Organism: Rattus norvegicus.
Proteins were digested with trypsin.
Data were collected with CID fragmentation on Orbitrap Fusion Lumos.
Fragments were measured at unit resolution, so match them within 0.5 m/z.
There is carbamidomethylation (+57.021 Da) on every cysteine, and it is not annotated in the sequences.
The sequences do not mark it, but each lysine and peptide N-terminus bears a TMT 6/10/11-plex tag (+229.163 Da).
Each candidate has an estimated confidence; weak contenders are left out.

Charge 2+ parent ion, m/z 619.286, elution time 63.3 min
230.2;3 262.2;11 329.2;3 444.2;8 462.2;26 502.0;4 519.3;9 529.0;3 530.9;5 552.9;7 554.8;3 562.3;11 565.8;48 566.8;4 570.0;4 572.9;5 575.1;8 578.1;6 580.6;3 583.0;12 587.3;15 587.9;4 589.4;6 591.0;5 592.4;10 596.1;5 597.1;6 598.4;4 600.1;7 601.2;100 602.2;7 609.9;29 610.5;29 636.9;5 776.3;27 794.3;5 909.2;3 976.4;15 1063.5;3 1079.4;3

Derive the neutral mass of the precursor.
1236.557 Da = 2 × (m/z − 1.00728).

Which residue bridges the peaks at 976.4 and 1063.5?
Measured gap 87.1 versus residue mass 87.0: a match to serine (S).

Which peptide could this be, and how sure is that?
VDCGDAESR (99%)

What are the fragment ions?
610.5 p-H2O++; 776.3 b5; 462.2 y4; 587.3 b3-NH3; 976.4 b7; 262.2 y2; 794.3 y7; 329.2 b1; 1063.5 b8; 909.2 y8